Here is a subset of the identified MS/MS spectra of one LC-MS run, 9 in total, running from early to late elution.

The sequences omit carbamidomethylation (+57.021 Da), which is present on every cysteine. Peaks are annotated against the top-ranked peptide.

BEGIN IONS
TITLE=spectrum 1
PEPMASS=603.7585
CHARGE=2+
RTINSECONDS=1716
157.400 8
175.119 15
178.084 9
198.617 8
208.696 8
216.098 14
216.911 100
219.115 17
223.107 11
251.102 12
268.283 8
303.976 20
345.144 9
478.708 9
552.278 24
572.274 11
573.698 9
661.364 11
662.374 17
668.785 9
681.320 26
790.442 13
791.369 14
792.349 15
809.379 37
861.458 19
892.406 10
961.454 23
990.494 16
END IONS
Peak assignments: y1 (175.12), y4 (552.28), y5 (681.32), y6 (809.38), y7++ (478.71), b2 (251.10), y6-H2O (791.37), y6-NH3 (792.35), a2 (223.11)
Shortlist:
* YSM[+15.9949]QEEFTR - 0.99
Molecular formula: C51H75N13O19S
Error: +0.1 ppm
Residues whose order the peaks leave open: Y1-S2, E6-T8

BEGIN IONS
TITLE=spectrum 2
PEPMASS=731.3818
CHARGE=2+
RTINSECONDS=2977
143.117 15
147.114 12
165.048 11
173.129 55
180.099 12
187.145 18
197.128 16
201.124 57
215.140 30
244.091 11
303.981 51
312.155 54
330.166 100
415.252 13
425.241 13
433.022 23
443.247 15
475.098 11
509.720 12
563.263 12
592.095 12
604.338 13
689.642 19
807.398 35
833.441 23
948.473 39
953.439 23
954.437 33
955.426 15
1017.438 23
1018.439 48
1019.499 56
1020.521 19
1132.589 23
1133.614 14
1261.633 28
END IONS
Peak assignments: y5 (604.34), y7 (833.44), y8 (948.47), y9 (1019.50), y10 (1132.59), y11 (1261.63), b2 (201.12), b3 (330.17), b4 (443.25), b3-H2O (312.16), b4-H2O (425.24), a2 (173.13), a4 (415.25), int LT-H2O (197.13), int LT (215.14)
Shortlist:
* TVELADTQQLTSR - 0.99
Molecular formula: C60H104N18O24
Error: +1.3 ppm
Residues whose order the peaks leave open: T1-V2, T7-Q8, Q9-R13

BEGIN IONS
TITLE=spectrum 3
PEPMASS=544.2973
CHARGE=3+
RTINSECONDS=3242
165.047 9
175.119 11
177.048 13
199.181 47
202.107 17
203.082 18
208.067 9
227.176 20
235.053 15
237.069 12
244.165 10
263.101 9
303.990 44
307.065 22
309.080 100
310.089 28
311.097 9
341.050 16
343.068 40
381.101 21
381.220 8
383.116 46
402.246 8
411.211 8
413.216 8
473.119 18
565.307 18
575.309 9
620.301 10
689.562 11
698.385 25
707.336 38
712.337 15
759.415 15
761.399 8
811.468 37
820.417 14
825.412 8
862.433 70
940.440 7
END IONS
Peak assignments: y5 (620.30), y6 (707.34), y7 (820.42), b6 (698.39), b7 (811.47)
Shortlist:
* IRELEGLLSSDRDK - 0.90
Molecular formula: C68H119N21O25
Error: +0.9 ppm
Residues whose order the peaks leave open: I1-G6, S10-K14

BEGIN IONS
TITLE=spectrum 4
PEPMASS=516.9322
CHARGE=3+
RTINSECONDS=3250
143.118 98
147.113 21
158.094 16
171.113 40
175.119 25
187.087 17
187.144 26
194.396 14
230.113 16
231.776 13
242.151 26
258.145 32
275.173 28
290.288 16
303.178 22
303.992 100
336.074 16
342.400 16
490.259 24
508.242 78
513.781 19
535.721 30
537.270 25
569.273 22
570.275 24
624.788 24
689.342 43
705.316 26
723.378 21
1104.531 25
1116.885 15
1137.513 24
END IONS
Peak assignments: y1 (147.11), y2 (275.17), y4 (537.27), y6 (723.38), y9++ (569.27), b2 (171.11), y2-NH3 (258.15), y3-NH3++ (187.09), y10-NH3++ (624.79), a2 (143.12)
Shortlist:
* AVLQNYHSVFDQK - 0.99
Molecular formula: C70H105N19O21
Error: +1.0 ppm
Residues whose order the peaks leave open: A1-V2, L3-Q4, N5-H7, S8-V9, F10-D11

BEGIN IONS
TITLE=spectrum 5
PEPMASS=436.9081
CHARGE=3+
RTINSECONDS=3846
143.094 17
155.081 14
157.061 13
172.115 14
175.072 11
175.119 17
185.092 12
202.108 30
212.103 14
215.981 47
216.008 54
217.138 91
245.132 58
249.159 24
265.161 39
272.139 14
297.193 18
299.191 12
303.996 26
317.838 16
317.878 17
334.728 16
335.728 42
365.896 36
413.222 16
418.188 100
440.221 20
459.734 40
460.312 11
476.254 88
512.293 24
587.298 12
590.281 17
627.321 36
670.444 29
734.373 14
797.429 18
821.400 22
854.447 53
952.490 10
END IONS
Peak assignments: y1 (175.12), y3 (413.22), y5 (627.32), y8 (854.45), y9++ (476.25), y9+++ (317.84), b2 (245.13), b5 (512.29), b8 (797.43), a2 (217.14), int PGG (212.10)
Shortlist:
* MLIPGGIDVHTR - 0.99
Molecular formula: C57H97N17O16S
Error: +0.4 ppm
Residues whose order the peaks leave open: M1-L2, G6-I7, H10-T11

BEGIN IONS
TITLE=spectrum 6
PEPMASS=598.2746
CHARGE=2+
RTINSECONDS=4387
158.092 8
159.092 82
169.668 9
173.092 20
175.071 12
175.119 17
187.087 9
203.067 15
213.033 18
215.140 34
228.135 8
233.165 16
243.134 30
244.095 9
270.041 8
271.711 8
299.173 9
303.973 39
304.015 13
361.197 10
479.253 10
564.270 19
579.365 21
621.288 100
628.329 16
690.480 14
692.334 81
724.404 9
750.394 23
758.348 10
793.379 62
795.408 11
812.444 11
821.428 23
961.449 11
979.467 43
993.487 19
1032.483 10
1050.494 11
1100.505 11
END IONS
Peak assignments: y1 (175.12), y2 (361.20), y5 (750.39), y6 (821.43), y8 (993.49), b2 (203.07), y1-NH3 (158.09), a2 (175.07), int GDA (244.10), immonium W (159.09)
Shortlist:
* DSGDAEFLWR - 0.98
Molecular formula: C53H74N14O18
Error: +3.4 ppm
Residues whose order the peaks leave open: D1-S2, G3-D4, E6-L8

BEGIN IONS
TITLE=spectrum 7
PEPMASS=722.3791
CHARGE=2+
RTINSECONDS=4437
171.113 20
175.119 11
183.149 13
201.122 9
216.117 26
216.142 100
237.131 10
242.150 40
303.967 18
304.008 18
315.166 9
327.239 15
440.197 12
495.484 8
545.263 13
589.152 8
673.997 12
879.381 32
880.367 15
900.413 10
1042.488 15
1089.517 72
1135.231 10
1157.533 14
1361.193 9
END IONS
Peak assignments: y1 (175.12), y7 (879.38), y7++ (440.20), y9 (1089.52), y9++ (545.26), b2 (171.11), b3 (242.15)
Shortlist:
* LGALPLPEDAYER - 0.90
Molecular formula: C65H102N16O21
Error: +2.1 ppm
Residues whose order the peaks leave open: L1-G2, P5-L6, P7-E12

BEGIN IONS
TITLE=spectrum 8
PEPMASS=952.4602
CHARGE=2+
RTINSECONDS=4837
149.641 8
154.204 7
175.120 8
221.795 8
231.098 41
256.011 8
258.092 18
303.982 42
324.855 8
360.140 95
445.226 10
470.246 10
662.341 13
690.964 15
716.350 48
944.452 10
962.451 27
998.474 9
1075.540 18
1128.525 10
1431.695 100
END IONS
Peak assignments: y8 (962.45), y9 (1075.54), y12 (1431.70), y12++ (716.35), b2 (231.10), b3 (360.14), y8-H2O (944.45), int PC (258.09), int IPCV (470.25)
Shortlist:
* TEEIPCVIGNEEVWTK - 0.90
Molecular formula: C83H130N20O29S
Error: +1.3 ppm
Residues whose order the peaks leave open: T1-E2, P5-V7, G9-K16

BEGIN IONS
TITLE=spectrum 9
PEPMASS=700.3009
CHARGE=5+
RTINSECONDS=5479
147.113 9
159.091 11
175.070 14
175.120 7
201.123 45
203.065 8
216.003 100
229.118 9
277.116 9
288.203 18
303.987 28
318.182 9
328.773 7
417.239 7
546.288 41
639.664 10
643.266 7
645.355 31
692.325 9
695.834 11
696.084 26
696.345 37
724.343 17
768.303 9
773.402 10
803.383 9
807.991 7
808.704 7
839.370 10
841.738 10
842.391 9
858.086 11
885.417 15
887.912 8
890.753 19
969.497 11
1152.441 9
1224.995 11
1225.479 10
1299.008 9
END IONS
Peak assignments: y1 (175.12), y2 (288.20), y3 (417.24), y4 (546.29), y5 (645.36), y6 (773.40), b2 (203.07), b20++ (1225.00), y7-NH3 (885.42), a2 (175.07)
Shortlist:
* DSDDDEEVVHVDRDHFM[+15.9949]DEFFEQVEEIR - 0.90
Molecular formula: C148H213N39O58S
Error: +1.3 ppm
Residues whose order the peaks leave open: D1-S2, D3-F20, F21-E22

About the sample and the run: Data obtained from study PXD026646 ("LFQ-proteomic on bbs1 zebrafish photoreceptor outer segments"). The analysed material came from Danio rerio. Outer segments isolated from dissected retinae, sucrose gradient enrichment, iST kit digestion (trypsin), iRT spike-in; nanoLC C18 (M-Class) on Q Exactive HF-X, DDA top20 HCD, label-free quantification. Experimental condition: material: photoreceptor outer segments (retina); genotype: bbs1 knockout; time: adult, 5 months; extract: sucrose gradient enriched outer segments. Proteins were cut into peptides with trypsin. The fragmentation method was HCD.